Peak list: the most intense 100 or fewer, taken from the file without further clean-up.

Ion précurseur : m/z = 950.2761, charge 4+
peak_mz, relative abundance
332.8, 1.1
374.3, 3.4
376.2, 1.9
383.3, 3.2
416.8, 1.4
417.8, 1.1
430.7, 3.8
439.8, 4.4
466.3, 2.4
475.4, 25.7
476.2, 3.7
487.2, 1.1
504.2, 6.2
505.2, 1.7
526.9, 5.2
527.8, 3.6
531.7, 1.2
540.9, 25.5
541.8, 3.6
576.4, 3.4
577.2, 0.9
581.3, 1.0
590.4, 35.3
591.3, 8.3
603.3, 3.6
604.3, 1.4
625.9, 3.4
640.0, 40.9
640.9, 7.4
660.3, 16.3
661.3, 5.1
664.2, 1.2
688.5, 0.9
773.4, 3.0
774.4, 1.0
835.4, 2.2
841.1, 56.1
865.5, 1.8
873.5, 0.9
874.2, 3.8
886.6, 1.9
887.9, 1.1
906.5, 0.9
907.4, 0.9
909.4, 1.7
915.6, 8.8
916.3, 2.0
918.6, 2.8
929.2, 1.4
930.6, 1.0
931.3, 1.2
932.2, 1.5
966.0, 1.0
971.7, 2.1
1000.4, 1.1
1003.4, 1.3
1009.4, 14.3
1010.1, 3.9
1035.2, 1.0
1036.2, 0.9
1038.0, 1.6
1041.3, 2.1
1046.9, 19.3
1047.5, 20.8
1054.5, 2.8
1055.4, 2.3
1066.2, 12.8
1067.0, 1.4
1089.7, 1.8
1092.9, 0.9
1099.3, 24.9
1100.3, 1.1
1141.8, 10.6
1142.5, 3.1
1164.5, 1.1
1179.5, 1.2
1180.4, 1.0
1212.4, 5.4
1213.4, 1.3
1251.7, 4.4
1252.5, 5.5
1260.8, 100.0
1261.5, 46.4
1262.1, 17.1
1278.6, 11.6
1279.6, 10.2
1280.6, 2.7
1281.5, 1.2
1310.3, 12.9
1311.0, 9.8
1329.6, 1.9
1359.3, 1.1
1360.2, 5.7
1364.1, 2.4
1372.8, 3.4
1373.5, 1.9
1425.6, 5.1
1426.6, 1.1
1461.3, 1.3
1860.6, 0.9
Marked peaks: 504.2 y_2 +QK[+229.1629], 603.3 y_3 +V, 660.3 y_4 +G, 773.4 y_5 +L, 1054.5 y_8 +PAL, 1212.4 y_20++, 1260.8 y_21++ +P, 841.1 y_21+++, 1310.3 y_22++ +V, 383.3 b_5++, 439.8 b_6++ +L, 475.4 b_7++ +A, 540.9 b_8++ +M, 590.4 b_9++ +V, 1278.6 b_10 +V, 640.0 b_10++, 1372.8 b_23++, 915.6 b_23+++, 1009.4 b_26+++ +PAL, 1046.9 b_27+++ +L, 1066.2 b_28+++ +G, 1251.7 y_21-H2O++, 1099.3 y_18++ or b_29+++, 1141.8 y_9 or b_30+++, 505.2 y_2 isotope, 604.3 y_3 isotope, 661.3 y_4 isotope, 774.4 y_5 isotope, 1055.4 y_8 isotope, 1279.6 b_10 isotope
Proposed peptides:
* [+229.1629]-VPTHTLAMVVPPQEPDRTSQENSPALLGVQK[+229.1629] (prob. 99%)
Mass error: +5.3 ppm
Explained intensity: 67%
Cleavages seen: 12 of 30
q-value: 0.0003
Taxon: Homo sapiens

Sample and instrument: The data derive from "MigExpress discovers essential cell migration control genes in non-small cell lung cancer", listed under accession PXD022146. The analysed material came from Homo sapiens. Sample conditions: material: cultured cells (cell lysate); medium: RPMI with 10% FBS. Cleavage enzyme: trypsin. Tandem mass spectra were obtained on Orbitrap Fusion Lumos by means of CID fragmentation. MS2 resolution: low (0.5 m/z tolerance).